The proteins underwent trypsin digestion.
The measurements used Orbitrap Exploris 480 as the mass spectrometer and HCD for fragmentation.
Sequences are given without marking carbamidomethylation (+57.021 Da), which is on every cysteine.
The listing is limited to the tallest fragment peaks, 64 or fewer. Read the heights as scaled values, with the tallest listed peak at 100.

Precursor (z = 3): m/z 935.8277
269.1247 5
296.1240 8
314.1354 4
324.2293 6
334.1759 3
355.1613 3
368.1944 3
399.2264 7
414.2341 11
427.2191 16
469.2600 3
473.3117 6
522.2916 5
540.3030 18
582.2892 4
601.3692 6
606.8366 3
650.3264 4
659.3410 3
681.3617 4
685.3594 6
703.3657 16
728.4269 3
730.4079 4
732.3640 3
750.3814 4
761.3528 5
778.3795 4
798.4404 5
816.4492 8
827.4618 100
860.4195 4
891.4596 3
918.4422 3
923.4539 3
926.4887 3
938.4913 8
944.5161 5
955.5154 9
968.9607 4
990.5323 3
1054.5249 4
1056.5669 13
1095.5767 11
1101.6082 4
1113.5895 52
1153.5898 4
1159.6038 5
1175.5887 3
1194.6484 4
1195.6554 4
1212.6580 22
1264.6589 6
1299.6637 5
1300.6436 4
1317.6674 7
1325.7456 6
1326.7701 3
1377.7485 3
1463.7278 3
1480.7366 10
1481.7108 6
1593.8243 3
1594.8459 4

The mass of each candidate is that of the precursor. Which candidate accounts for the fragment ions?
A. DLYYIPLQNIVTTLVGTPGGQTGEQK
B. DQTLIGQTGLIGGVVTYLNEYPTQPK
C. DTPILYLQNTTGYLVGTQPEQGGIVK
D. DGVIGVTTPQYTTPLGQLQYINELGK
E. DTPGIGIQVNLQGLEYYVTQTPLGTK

Choice C (DTPILYLQNTTGYLVGTQPEQGGIVK). b and y ions matched in the spectrum: 0 for A, 0 for B, 21 for C, 0 for D and 1 for E.

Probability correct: 99%
Ions assigned: {"y8": 827.4618, "y11": 1113.5895, "y12": 1212.6580, "b5": 540.3030, "b6": 703.3657, "b4": 427.2191, "y10": 1056.5669, "y11-H2O": 1095.5767, "y8²⁺": 414.2341, "b13": 1480.7366, "y9": 955.5154, "b3-H2O": 296.1240, "b7": 816.4492, "y9-NH3": 938.4913, "b12": 1317.6674, "a4": 399.2264, "y5": 473.3117, "b6-H2O": 685.3594, "PIL internal": 324.2293, "y6": 601.3692, "y13": 1325.7456, "b12-H2O": 1299.6637, "b7-H2O": 798.4404, "b8": 944.5161, "b5-H2O": 522.2916, "b10": 1159.6038, "b3": 314.1354, "y12-H2O M+1": 1195.6554, "PEQGGI internal": 582.2892, "y12-H2O": 1194.6484, "b12-NH3": 1300.6436, "y7": 730.4079, "y9-H2O²⁺": 469.2600, "QPE internal": 355.1613, "GYL internal": 334.1759, "y12²⁺": 606.8366, "b8-H2O": 926.4887, "b14": 1593.8243}